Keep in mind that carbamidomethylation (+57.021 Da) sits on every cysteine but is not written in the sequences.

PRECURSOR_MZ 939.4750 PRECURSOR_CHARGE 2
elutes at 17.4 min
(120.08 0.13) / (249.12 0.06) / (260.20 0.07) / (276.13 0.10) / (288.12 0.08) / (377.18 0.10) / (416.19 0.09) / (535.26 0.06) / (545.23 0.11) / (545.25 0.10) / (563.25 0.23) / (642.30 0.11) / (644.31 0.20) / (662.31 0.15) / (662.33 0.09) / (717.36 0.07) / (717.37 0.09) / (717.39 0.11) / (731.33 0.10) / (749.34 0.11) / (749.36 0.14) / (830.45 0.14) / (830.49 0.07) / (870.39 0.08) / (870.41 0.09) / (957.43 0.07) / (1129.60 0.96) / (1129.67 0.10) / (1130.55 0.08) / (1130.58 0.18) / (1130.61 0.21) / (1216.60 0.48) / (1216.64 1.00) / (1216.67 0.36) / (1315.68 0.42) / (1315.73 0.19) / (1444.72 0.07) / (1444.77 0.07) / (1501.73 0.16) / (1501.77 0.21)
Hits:
  GAFTGEVSPAMLNDLDIK	high
Modifications: none | Precursor mass error: +6.1 ppm | Intensity explained: 61% | Neutral mass: 1876.935 Da | Order taken from the database: G1-F3, P9-M11, N13-D16, I17-K18
Marked peaks: imm. F = 120.08, internal FT = 249.12, y2+ = 260.20, b3+ = 276.13, internal TGE = 288.12, b4+ = 377.18, b5-H2O+ = 416.19, b6-H2O+ = 545.23, b6+ = 563.25, b7-H2O+ = 644.31, b7+ = 662.31, y6+ = 717.37, b8-H2O+ = 731.33, b8+ = 749.34, y7+ = 830.45, y10+ = 1129.60, y11+ = 1216.64, y12+ = 1315.68, y13+ = 1444.72, y14+ = 1501.77

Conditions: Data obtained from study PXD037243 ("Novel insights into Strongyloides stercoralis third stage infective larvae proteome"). The sample was prepared from Strongyloides stercoralis. 10,000 iL3 lysed in RapiGest/TEAB with sonication; reduced (TCEP), alkylated (iodoacetamide), trypsin-digested, C18 cleanup. Micro-LC (Halo C18) and nano-LC (PepMap C18) with TripleTOF 5600+ DDA; searched with ProteinPilot/Mascot against S. stercoralis UniProt. Recorded for this sample: material: infective third-stage larvae (iL3); time: 3 days agar plate culture; extract: RapiGest SF in TEAB lysate, tryptic digest. Peptides were generated by digestion with trypsin. Spectra were acquired on TripleTOF 5600.